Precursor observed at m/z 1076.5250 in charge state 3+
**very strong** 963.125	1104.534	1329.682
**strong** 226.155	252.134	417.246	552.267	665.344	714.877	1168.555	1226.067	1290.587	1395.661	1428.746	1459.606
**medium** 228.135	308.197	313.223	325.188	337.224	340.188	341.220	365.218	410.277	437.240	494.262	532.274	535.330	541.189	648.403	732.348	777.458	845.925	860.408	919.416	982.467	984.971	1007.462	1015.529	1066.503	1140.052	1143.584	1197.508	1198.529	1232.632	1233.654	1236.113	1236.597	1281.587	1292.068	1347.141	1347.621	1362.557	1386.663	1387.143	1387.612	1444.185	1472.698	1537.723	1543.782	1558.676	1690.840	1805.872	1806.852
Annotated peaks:
226.155,int. PK
228.135,int. GIG
252.134,int. GPP
308.197,int. PPI
313.223,a4
325.188,int. GIGP
340.188,int. PIE
341.220,b4
365.218,int. IGPP
417.246,y3
437.240,int. PPIE
532.274,y4
535.330,b6
552.267,int. PPIEN(deam)
648.403,b7
665.344,y11++
714.877,y12++
732.348,y6
777.458,b8
845.925,y14++
860.408,y7
984.971,y16++
1007.462,y8
1066.503,y17++
1104.534,y9
1140.052,y18++
1168.555,y19++
1226.067,y20++
1232.632,y10
1281.587,y21-H2O++
1290.587,y21++
1329.682,y11
1347.141,y22++
1386.663,y23-H2O++
1387.143,y23-NH3++
1395.661,y23++
1428.746,y12
1444.185,y24++
1472.698,y25++
1537.723,b14
1543.782,y13
1690.840,y14
1805.872,y15
First choice: LGIGPPIEN(deam)GFYYDFDVPKPFQAEDLER
How sure: almost certain, 99%
Other contenders: none
Elemental formula: C151H215N33O46; Precursor mass error: +1.0 ppm; Bond coverage: 22 of 27; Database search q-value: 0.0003

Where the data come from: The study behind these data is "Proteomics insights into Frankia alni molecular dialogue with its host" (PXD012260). The sample comes from Frankia alni ACN14a. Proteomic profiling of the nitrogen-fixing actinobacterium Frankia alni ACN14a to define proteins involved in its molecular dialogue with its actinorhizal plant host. Sample conditions: strain: ACN14a. Proteolytic enzyme: trypsin. Instrument for these spectra: Q Exactive.